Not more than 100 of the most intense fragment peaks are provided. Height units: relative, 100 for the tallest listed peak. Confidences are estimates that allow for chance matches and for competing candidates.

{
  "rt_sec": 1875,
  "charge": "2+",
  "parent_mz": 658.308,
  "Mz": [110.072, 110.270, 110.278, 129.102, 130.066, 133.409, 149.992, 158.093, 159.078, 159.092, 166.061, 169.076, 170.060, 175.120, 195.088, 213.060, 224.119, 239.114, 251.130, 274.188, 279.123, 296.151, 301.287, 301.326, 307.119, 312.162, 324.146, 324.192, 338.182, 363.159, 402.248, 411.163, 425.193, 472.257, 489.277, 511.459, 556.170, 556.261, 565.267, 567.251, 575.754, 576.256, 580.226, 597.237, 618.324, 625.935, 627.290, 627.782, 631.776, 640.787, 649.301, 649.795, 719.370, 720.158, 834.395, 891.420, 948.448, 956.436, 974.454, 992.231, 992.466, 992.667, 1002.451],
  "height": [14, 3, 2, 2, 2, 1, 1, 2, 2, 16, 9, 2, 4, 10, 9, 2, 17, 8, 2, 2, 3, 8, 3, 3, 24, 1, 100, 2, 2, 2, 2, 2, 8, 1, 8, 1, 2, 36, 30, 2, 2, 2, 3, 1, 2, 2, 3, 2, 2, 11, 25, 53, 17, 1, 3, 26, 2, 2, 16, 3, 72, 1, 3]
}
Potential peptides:
1) WHTGDTESQVR - 0.99
Chemical formula: C55H82N18O20 | Monoisotopic mass: 1314.5953 Da | Intensity explained: 77% | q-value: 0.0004 | Protein: Cartilage oligomeric matrix protein (COMP, P49747) | Location: 655-665 | Cleavage: one end was not made by the enzyme | Order taken from the database: none
Peaks accounted for:
- Imm-H, 110.072
- y1-NH3, 158.093
- int(TG), 159.078
- Imm-W, 159.092
- y1, 175.120
- int(HT), 239.114
- y2, 274.188
- a2, 296.151
- b2, 324.146
- y3, 402.248
- int(HTGD), 411.163
- b3, 425.193
- y4-NH3, 472.257
- y4, 489.277
- y10-H2O++, 556.261
- y10++, 565.267
- b5, 597.237
- y5, 618.324
- prec-H2O++, 649.301
- prec-NH3++, 649.795
- y6, 719.370
- y7, 834.395
- y8, 891.420
- y9-H2O, 974.454
- y9, 992.466

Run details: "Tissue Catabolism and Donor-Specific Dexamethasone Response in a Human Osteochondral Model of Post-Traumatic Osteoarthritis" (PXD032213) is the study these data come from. Derived from Homo sapiens. Sample details: material: articular cartilage; clinical group: normal (Collins grade 0-1); treatment: no treatment; time: 21 days culture; medium: low-glucose phenol red-free DMEM. Proteins were proteolysed with trypsin. Note that the data were acquired on Q Exactive HF-X with HCD fragmentation.